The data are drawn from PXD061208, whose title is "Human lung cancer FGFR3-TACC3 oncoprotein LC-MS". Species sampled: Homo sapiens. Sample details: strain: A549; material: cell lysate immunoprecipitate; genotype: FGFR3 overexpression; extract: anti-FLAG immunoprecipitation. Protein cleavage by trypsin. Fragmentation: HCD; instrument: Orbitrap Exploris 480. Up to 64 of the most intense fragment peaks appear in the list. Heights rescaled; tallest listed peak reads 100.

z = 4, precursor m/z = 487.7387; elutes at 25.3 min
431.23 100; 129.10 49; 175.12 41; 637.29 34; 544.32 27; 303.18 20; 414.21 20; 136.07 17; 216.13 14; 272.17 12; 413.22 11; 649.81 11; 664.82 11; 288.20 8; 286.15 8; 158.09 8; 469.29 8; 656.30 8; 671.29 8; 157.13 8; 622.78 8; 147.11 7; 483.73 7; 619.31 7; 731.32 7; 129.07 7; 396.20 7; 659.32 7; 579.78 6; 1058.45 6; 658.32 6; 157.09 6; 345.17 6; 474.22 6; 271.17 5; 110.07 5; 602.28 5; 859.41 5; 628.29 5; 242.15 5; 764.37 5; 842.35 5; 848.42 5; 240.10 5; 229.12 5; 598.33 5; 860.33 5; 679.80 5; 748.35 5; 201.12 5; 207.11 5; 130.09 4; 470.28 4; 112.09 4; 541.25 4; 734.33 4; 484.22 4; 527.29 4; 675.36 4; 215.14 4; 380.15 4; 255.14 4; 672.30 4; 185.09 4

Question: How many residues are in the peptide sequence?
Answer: A total of 16 residues.

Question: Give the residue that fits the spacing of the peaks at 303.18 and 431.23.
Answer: For a gap of 128.05, the match is glutamine (Q), with residue mass 128.06.

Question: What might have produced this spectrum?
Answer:
#1 SKEEQEKVEADMIQQR	confident

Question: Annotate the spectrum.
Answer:
175.12 y1 +R
303.18 y2 +Q
431.23 y3 +Q
675.36 y5 +MI
216.13 b2 +SK
345.17 b3 +E
474.22 b4 +E
731.32 b6 +QE
859.41 b7 +K
579.78 b10++ +VEA
637.29 b11++ +D
158.09 y1-NH3
286.15 y2-NH3
413.22 y3-H2O
414.21 y3-NH3
527.29 y4-NH3
628.29 b11-H2O++
201.12 int(VE-CO)
229.12 int(VE)
242.15 int(IQ)
112.09 imm R-NH3

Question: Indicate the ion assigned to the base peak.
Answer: The ion at m/z 431.23 is y3, corresponding to the last 3 residues (QQR), charge 1+.